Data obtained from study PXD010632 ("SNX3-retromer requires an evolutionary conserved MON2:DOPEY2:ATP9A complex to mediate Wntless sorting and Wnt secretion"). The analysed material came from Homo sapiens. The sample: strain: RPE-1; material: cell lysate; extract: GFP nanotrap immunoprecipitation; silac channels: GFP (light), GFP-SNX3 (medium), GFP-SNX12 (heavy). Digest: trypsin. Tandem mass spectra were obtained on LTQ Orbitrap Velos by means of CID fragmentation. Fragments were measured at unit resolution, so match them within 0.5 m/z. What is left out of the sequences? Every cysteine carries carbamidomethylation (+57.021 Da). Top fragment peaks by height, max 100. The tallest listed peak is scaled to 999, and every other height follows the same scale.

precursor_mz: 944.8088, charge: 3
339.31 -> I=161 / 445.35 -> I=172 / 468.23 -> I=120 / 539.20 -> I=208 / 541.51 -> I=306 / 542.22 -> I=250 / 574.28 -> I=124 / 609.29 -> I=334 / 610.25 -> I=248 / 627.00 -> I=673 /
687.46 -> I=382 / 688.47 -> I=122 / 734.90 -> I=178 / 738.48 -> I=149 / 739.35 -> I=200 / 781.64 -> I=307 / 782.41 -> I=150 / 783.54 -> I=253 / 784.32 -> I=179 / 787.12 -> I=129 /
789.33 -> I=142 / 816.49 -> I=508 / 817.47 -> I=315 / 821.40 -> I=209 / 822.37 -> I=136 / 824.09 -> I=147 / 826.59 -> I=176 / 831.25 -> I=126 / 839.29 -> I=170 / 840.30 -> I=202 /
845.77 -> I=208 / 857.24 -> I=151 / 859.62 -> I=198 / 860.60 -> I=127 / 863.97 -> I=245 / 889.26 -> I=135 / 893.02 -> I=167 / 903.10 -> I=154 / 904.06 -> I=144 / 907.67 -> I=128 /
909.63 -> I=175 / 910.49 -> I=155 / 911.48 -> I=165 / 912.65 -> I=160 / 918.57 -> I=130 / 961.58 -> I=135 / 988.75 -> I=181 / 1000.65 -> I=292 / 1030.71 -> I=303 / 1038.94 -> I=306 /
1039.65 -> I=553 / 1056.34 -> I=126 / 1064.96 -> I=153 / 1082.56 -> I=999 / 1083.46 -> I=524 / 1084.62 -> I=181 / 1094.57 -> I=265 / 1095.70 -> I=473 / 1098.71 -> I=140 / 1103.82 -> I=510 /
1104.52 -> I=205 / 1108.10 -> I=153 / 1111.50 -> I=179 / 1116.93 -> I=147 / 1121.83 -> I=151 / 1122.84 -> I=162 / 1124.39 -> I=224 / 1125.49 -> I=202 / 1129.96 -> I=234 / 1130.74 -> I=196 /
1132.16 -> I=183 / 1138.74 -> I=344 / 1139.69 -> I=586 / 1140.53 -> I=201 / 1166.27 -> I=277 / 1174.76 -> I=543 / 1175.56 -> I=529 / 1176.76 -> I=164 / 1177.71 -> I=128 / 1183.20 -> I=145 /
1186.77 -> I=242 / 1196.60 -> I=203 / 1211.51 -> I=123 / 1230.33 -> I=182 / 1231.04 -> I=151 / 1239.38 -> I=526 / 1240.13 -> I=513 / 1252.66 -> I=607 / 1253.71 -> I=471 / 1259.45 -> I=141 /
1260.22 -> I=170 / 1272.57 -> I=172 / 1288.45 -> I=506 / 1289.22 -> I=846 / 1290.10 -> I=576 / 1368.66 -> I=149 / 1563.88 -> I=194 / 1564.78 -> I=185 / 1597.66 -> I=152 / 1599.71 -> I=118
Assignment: QQVEAAETIK(+8.01)EETDGLHEELEFIR(+10.01)
Confidence: 99%
Modified residues: a heavy SILAC label on K10 and a heavy SILAC label on R24
Chemical formula: C109[13C]12H192N26[15N]6O45
Bond coverage: 14 of 23
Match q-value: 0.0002
From protein: Microtubule-actin cross-linking factor 1, isoforms 6/7 (MACF1, O94854)
Precursor neutral mass: 2831.405 Da
Order not fixed by the main ion series: I9-K10, T13-D14, G15-L16, H17-E18, F22-R24
Interpreted peaks:
- y3, 445.35
- b4-NH3, 468.23
- y4, 574.28
- b6-H2O, 609.29
- y10 2+, 627.00
- y5, 687.46
- y5 13C, 688.47
- y12 2+, 734.90
- b7-NH3, 739.35
- y6, 816.49
- y6 13C, 817.47
- y14 2+, 863.97
- y16 2+, 988.75
- y17 2+, 1038.94
- y8, 1082.56
- y8 13C, 1083.46
- y18 2+, 1103.82
- y20 2+, 1174.76
- y21 2+, 1239.38
- y10, 1252.66
- y10 13C, 1253.71
- y22 2+, 1288.45